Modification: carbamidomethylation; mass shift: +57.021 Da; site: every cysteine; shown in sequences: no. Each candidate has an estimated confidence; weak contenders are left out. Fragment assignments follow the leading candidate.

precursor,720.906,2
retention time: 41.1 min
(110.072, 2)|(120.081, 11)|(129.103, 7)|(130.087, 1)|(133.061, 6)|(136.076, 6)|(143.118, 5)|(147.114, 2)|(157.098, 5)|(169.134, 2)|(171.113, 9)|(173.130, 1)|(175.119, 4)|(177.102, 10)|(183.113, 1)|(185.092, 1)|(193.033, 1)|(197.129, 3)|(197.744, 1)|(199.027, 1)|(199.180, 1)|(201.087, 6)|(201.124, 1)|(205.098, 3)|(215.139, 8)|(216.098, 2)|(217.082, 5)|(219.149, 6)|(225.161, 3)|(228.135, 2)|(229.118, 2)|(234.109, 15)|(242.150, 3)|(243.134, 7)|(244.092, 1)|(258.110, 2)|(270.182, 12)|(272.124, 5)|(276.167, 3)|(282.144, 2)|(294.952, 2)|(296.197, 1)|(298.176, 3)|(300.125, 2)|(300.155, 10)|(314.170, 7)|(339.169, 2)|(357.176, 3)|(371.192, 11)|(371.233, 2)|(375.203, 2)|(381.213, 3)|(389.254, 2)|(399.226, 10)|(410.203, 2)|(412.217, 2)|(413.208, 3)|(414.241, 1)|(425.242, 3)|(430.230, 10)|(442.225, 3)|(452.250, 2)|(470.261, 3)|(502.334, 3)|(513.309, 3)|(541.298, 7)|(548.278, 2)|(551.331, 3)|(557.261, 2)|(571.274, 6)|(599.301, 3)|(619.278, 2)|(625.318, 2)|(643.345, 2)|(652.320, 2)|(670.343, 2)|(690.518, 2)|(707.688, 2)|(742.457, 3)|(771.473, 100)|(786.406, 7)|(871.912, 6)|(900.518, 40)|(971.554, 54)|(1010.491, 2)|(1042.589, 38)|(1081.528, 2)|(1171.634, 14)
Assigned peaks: {"129.103": "a2+", "143.118": "internal GL-CO", "157.098": "b2+", "171.113": "internal GL", "175.119": "y1+", "197.129": "internal LT-H2O", "201.087": "internal EA", "215.139": "internal LT", "243.134": "internal LE", "270.182": "b3+", "272.124": "internal EAA", "276.167": "y2+", "282.144": "internal GLE-H2O", "300.155": "internal GLE", "314.170": "internal LEA", "371.192": "internal GLEA", "381.213": "b4-H2O+", "389.254": "y3+", "399.226": "b4+", "452.250": "b5-H2O+", "470.261": "b5+", "502.334": "y4+", "541.298": "b6+", "670.343": "b7+", "771.473": "y7+", "900.518": "y8+", "971.554": "y9+", "1042.589": "y10+", "1171.634": "y11+"}
ID: VGLEAAEPTALLTR
Confidence: 99%
Chemical formula: C63H109N17O21
Theoretical neutral mass: 1439.7984 Da
Neutral mass: 1439.797 Da

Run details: Sample species: Homo sapiens. Ions fragmented via HCD.